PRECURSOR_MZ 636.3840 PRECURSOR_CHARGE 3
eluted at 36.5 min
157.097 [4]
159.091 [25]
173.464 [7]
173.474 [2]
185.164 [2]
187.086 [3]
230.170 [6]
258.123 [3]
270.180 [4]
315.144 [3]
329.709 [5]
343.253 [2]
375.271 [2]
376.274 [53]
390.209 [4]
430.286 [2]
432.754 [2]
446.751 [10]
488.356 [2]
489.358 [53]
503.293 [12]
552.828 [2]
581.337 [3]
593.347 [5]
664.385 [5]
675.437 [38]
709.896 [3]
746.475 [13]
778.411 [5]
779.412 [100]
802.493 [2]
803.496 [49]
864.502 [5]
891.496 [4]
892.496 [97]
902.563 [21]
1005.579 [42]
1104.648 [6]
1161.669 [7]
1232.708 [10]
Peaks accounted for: 376.274 (y(1)), 489.358 (y(2)), 675.437 (y(3)), 746.475 (y(4)), 803.496 (y(5)), 902.563 (y(6)), 343.253 (b(1)), 430.286 (b(2)), 593.347 (b(3)), 664.385 (b(4)), 779.412 (b(5)), 892.496 (b(6)), 1005.579 (b(7)), 1104.648 (b(8)), 1161.669 (b(9)), 1232.708 (b(10)), 329.709 (y(3)-NH3(2+)), 864.502 (a(6)), 157.097 (internal VG), 258.123 (internal AW), 270.180 (internal IVG), 315.144 (internal GAW), 159.091 (immonium W), 230.170 (cleaved tag)
Leading candidate: [+229.1629]-ISYADIIVGAWLK[+229.1629] - secure, 99%
Elemental formula: C86[13C]8H149N17[15N]2O22; Matched intensity: 90%; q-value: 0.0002; Protein: GST N-terminal domain-containing protein (CTHT_0068990, G0SH75); Position in protein: 230-242; Stretches of unproven order: none

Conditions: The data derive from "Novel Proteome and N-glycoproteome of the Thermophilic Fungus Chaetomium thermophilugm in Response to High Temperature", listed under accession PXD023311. Biological source: Thermochaetoides thermophila. The sample: strain: CGMCC 3.17990; material: mycelium; medium: CCM medium; time: 3 days growth; temperature: 30, 50 and 55 °C mixed in one TMT set; fraction: 10. Proteins were subjected to digestion with trypsin. Which instrument and fragmentation? Q Exactive Plus and HCD.